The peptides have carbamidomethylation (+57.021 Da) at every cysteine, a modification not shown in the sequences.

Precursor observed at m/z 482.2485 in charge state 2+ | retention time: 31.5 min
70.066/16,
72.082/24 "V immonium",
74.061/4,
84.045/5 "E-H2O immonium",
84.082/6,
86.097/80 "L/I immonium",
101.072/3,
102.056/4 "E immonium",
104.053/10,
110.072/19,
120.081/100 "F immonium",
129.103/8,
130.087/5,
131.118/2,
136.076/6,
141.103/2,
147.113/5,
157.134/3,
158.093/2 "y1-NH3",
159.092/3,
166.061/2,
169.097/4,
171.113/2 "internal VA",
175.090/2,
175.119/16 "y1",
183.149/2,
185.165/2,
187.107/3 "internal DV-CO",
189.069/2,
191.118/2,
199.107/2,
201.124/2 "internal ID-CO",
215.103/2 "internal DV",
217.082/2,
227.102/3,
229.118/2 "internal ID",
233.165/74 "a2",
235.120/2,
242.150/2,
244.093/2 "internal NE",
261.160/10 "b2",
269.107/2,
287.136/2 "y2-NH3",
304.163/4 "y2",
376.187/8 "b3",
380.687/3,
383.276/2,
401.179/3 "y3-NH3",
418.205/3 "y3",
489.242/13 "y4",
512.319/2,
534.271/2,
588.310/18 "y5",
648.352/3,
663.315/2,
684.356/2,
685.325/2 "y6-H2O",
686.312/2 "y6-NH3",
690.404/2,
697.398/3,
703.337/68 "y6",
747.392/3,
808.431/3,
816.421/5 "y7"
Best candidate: FIDVANER (very high)
Modified residues: none
Calculated monoisotopic mass: 962.4821 Da
Matched intensity: 75%
Bonds covered: 7 of 7
Species: Myxococcus xanthus
Measured neutral mass: 962.482 Da

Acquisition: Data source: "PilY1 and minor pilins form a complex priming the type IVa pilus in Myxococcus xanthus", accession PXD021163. The sample derives from Myxococcus xanthus DK 1622. Sample conditions: strain: DK1622 derivative. The enzyme used for digestion was trypsin. The instrument in this experiment was Q Exactive.